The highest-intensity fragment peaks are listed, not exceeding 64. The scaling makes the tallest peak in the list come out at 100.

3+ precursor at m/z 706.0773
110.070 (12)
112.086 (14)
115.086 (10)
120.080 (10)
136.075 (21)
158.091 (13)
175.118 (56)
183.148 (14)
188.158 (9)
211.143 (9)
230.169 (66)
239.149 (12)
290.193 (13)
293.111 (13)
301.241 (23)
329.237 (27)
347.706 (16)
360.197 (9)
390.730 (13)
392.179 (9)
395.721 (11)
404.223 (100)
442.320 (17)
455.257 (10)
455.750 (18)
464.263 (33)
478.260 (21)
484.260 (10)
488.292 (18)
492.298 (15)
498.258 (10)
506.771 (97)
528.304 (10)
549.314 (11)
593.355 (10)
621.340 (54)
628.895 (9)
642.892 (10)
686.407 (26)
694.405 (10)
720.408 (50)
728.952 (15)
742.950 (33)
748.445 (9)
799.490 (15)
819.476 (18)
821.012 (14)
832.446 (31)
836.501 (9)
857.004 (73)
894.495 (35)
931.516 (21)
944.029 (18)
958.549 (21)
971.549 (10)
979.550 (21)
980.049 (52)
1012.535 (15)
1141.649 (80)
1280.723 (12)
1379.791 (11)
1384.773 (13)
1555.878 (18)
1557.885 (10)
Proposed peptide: [TMT6plex]-VYEVVRPLVSLLDTQR
How sure: secure, 99%
Mods: a TMT 6/10/11-plex tag on the N-terminus | Monoisotopic mass: 2115.2255 Da | Mass error: -7.3 ppm | Bonds covered: 13 of 15 | Order taken from the database: P7-L8, T14-Q15
Peak labels:
175.12 → y1
404.22 → y3
832.45 → y7
931.52 → y8
1141.65 → y10
748.45 → y13++
894.50 → y15++
329.24 → b1
492.30 → b2
621.34 → b3
720.41 → b4
819.48 → b5
488.29 → b6++
593.36 → b8++
642.89 → b9++
686.41 → b10++
742.95 → b11++
799.49 → b12++
857.00 → b13++
971.55 → b15++
158.09 → y1-NH3
1280.72 → y11-NH3
1379.79 → y12-NH3
958.55 → b6-NH3
528.30 → b7-NH3++
301.24 → a1
183.15 → internal PL-CO
211.14 → internal PL
293.11 → internal YE
392.18 → internal YEV
112.09 → imm. R-NH3
136.08 → imm. Y
230.17 → whole tag

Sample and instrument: Proteins were subjected to digestion with trypsin. Fragmentation technique: HCD.